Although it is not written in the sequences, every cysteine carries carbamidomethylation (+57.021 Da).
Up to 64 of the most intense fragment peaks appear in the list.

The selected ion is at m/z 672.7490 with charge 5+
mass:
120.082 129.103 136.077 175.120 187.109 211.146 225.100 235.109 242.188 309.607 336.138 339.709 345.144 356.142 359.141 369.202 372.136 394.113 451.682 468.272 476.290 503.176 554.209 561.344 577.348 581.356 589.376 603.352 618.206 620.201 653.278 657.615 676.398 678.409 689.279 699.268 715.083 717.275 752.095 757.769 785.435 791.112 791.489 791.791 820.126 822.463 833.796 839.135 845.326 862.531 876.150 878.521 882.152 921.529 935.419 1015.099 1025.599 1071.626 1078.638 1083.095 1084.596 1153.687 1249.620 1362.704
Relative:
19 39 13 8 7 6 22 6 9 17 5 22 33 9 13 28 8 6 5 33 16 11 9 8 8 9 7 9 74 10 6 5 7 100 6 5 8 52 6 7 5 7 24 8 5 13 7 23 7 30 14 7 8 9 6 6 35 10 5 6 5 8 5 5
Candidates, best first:
1) SHM[Oxidation]MDVQGSTQDSAIKDFVLKYALPLVGHR 0.60
2) SHMM[Oxidation]DVQGSTQDSAIKDFVLKYALPLVGHR 0.40
Assignments for the leading candidate: immonium F (120.082) | immonium Y (136.077) | y1 (175.120) | int(LP) (211.146) | b2 (225.100) | int(YA) (235.109) | int(IK) (242.188) | b5^2 (309.607) | y6^2 (339.709) | int(TQD) (345.144) | b6^2 (359.141) | y3 (369.202) | b3 (372.136) | int(M[Oxidation]MD) (394.113) | b8^2 (451.682) | y4 (468.272) | int(LKYA) (476.290) | b4 (503.176) | b5-CH4SO (554.209) | y10^2 (577.348) | y5 (581.356) | b5 (618.206) | b6-CH4SO (653.278) | y18^3 (676.398) | y6 (678.409) | a6 (689.279) | b6-H2O (699.268) | b6 (717.275) | y21^3 (791.112) | y7 (791.489) | y22^3 (820.126) | y23^3 (839.135) | b7 (845.326) | y8 (862.531) | y15^2 (878.521) | y9 (1025.599) | y19^2 (1071.626) | y10 (1153.687)

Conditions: Sample source (organism): Homo sapiens. Digestion: trypsin. Frag. method: HCD.